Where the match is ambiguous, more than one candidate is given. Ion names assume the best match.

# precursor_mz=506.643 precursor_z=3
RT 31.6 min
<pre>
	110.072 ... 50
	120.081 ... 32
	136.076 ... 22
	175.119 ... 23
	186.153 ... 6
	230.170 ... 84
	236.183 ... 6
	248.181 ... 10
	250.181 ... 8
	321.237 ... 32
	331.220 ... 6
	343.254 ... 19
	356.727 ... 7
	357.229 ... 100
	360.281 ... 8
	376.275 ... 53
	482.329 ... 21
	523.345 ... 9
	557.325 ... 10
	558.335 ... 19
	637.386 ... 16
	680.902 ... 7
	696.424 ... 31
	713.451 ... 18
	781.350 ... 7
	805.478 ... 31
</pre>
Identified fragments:
376.275: y_1 +K(+229.16)
523.345: y_2 +F
637.386: y_3 +N
805.478: y_5 +PA
343.254: b_1 +(+229.16)-L
250.181: b_2^2 +R
713.451: b_4 +VD
357.229: b_4^2
482.329: b_2-17
696.424: b_4-17
120.081: imm. F
230.170: intact tag
Candidate: (+229.16)-LRVDPANFK(+229.16)
Assignment confidence: confident
Calculated monoisotopic mass: 1516.9131 Da | Explained intensity: 67% | Bonds covered: 6 of 8 | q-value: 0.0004 | Order not shown by the fragments: V3-D4, P5-A6

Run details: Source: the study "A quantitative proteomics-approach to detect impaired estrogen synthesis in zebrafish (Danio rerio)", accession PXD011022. Organism of origin: Danio rerio. Conditions of this sample: material: testis; time: 21 days exposure. Protease for the digest: trypsin. Acquired on Q Exactive.